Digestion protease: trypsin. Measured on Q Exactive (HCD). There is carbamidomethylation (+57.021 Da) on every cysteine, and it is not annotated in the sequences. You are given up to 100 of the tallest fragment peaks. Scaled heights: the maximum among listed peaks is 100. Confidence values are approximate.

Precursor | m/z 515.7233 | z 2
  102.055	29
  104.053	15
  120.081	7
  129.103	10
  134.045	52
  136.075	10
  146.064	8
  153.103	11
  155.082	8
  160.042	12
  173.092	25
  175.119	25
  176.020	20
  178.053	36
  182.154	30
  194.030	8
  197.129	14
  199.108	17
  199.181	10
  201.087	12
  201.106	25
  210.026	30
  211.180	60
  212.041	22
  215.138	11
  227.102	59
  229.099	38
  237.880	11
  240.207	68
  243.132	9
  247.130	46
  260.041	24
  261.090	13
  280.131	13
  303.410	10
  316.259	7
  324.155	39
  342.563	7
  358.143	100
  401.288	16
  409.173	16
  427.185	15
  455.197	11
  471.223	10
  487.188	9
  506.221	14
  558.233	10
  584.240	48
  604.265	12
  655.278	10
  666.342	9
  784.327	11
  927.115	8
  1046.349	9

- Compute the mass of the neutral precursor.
  Applying (m/z − 1.00728) × 2 yields 1029.432 Da.

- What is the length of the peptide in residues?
  Peptide length = 9 residues.

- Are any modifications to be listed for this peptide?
  No reportable modification.

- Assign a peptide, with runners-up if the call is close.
  EAPEPMELD, probability 99%

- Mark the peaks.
  102.06 [a1], 104.05 [immonium M], 134.05 [y1], 173.09 [a2], 201.09 [b2], 247.13 [y2], 280.13 [b3-H2O], 324.16 [int. PEP], 358.14 [int. EPM], 409.17 [b4-H2O], 427.19 [b4], 455.20 [int. PEPM], 487.19 [int. EPME], 506.22 [b5-H2O], 584.24 [int. PEPME], 604.27 [y5], 655.28 [b6], 784.33 [b7]

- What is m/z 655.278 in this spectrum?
  The ion b6 accounts for m/z 655.278: the first 6 residues (EAPEPM), charge 1+.

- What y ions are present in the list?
  y1, y2 and y5.

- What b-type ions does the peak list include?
  b2, b4, b6 and b7.

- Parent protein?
  Signal transducer and activator of transcription 1-alpha/beta (STAT1, P42224), residues 686 to 694.